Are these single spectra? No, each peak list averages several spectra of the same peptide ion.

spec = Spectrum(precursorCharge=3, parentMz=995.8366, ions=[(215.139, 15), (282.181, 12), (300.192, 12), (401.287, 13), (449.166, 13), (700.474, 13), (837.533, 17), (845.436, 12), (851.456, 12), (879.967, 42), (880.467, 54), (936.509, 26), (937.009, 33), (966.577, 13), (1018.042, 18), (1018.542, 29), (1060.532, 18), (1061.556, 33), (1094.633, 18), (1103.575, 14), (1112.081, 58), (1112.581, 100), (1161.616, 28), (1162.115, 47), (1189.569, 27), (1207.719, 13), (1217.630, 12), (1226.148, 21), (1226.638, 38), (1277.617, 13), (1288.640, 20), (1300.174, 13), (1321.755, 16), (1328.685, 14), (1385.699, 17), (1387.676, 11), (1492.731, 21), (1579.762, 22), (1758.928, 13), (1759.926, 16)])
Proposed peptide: LTN(deam)GFEVTSYIGGEGHN(deam)LQEHSVILIR
Est. probability: 0.99
Other contenders: nothing close
Modified residues: deamidation on N3 and deamidation on N17
Elemental formula: C132H205N35O44
Residues the ladder does not order: L1-T2, F5-E6, T8-S9, G12-N17, S22-I24, L25-R27
Peak annotations: {"b2": 215.139, "internal SVI-H2O": 282.181, "internal SVI": 300.192, "y3": 401.287, "internal N(deam)GFE": 449.166, "y6": 700.474, "y7": 837.533, "y16 2+": 880.467, "y17 2+": 937.009, "y8": 966.577, "y18 2+": 1018.542, "y9": 1094.633, "y20-H2O 2+": 1103.575, "y20 2+": 1112.581, "y21 2+": 1162.115, "y10": 1207.719, "y22-H2O 2+": 1217.630, "y23 2+": 1300.174, "y24 2+": 1328.685, "y16": 1759.926}

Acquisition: Origin (species): Escherichia coli. Fragmented using HCD.